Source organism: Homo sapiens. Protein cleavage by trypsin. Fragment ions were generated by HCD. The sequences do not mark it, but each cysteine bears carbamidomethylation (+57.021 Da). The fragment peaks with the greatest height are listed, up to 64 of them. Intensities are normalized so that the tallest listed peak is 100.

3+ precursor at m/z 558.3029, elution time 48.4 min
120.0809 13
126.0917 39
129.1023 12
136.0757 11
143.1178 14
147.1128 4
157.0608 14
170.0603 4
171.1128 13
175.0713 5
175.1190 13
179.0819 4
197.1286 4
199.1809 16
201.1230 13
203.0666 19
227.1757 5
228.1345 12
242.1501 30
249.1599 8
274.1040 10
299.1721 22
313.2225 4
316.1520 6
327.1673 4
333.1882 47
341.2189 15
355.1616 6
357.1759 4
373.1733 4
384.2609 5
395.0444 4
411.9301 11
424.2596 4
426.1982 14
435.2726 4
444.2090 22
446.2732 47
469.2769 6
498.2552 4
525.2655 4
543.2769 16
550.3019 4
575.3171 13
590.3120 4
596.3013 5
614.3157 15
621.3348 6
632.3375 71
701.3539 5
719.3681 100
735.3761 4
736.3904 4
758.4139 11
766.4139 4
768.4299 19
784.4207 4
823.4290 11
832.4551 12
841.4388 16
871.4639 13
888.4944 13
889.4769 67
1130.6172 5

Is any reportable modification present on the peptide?
Yes, the following: acetylation on K8.

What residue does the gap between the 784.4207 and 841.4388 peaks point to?
That is a gap of 57.0181, so it matches glycine (G) (residue mass 57.0215).

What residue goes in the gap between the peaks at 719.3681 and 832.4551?
That is a gap of 113.0870, so it matches leucine or isoleucine (L/I) (residue mass 113.0841).

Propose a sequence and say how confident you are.
SDLGAVAK(ac)GLSGELGTR
Assignment confidence: confident, 99%

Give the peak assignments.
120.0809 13 n/a
126.0917 39 imm. K(ac)-NH3
129.1023 12 n/a
136.0757 11 n/a
143.1178 14 imm. K(ac)
147.1128 4 n/a
157.0608 14 n/a
170.0603 4 n/a
171.1128 13 internal LG
175.0713 5 a2
175.1190 13 y1
179.0819 4 n/a
197.1286 4 n/a
199.1809 16 n/a
201.1230 13 internal LS
203.0666 19 b2
227.1757 5 n/a
228.1345 12 internal K(ac)G
242.1501 30 internal AK(ac)
249.1599 8 n/a
274.1040 10 internal SGE
299.1721 22 internal AK(ac)G
313.2225 4 n/a
316.1520 6 b3
327.1673 4 n/a
333.1882 47 y3
341.2189 15 internal VAK(ac)
355.1616 6 b4-H2O
357.1759 4 internal DLGA
373.1733 4 b4
384.2609 5 n/a
395.0444 4 n/a
411.9301 11 n/a
424.2596 4 n/a
426.1982 14 b5-H2O
435.2726 4 n/a
444.2090 22 b5
446.2732 47 y4
469.2769 6 n/a
498.2552 4 n/a
525.2655 4 b6-H2O
543.2769 16 b6
550.3019 4 n/a
575.3171 13 y5
590.3120 4 n/a
596.3013 5 b7-H2O
614.3157 15 b7
621.3348 6 n/a
632.3375 71 y6
701.3539 5 y7-H2O
719.3681 100 y7
735.3761 4 n/a
736.3904 4 n/a
758.4139 11 n/a
766.4139 4 b8-H2O
768.4299 19 n/a
784.4207 4 b8
823.4290 11 b9-H2O
832.4551 12 y8
841.4388 16 b9
871.4639 13 y9-H2O
888.4944 13 n/a
889.4769 67 y9
1130.6172 5 y11

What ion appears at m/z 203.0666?
Identity of m/z 203.0666: b2 - the first 2 residues (SD), charge 1+.

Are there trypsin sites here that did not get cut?
Zero.

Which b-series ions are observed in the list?
b2, b3, b4, b5, b6, b7, b8 and b9.

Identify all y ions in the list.
y1, y3, y4, y5, y6, y7, y8, y9 and y11.